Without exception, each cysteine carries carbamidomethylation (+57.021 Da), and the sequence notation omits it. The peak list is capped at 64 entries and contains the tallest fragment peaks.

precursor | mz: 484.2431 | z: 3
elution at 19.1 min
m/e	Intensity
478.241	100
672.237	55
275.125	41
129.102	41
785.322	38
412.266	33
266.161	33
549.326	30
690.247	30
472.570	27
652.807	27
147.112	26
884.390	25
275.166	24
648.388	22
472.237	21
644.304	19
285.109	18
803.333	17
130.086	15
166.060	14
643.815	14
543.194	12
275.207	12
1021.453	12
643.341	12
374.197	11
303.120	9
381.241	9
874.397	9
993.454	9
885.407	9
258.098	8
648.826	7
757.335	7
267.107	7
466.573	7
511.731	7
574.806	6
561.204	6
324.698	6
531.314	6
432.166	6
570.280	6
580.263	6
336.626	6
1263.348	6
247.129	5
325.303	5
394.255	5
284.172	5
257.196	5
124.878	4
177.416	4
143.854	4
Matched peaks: 147.112 y1+; 275.207 y2+; 412.266 y3+; 549.326 y4+; 275.166 y4++; 648.388 y5+; 324.698 y5++; 381.241 y6++; 574.806 y9++; 643.341 y10++; 166.060 b1+; 303.120 b2+; 432.166 b3+; 561.204 b4+; 690.247 b5+; 803.333 b6+; 652.807 b10++; 129.102 y1-H2O+; 130.086 y1-NH3+; 257.196 y2-H2O+; 394.255 y3-H2O+; 531.314 y4-H2O+; 285.109 b2-H2O+; 543.194 b4-H2O+; 672.237 b5-H2O+; 336.626 b5-H2O++; 785.322 b6-H2O+; 884.390 b7-H2O+; 1021.453 b8-H2O+; 644.304 b10-NH3++; 275.125 a2+; 478.241 precursor-H2O+++; 266.161 internal HK; 267.107 internal HE
Top candidate: [Formyl]-HHEEEIVHHKK, probability 90%
Modified residues: formylation on the N-terminus; Theoretical neutral mass: 1449.7113 Da; Explained intensity: 80%; Measured neutral mass: 1449.707 Da

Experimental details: Sample origin: Homo sapiens. Sample conditions: material: retinal pigment epithelium, organelle-enriched fraction; clinical group: early AMD (Minnesota Grading System stage 2). Enzymatic digestion was performed using trypsin. Source instrument: Orbitrap Fusion Lumos.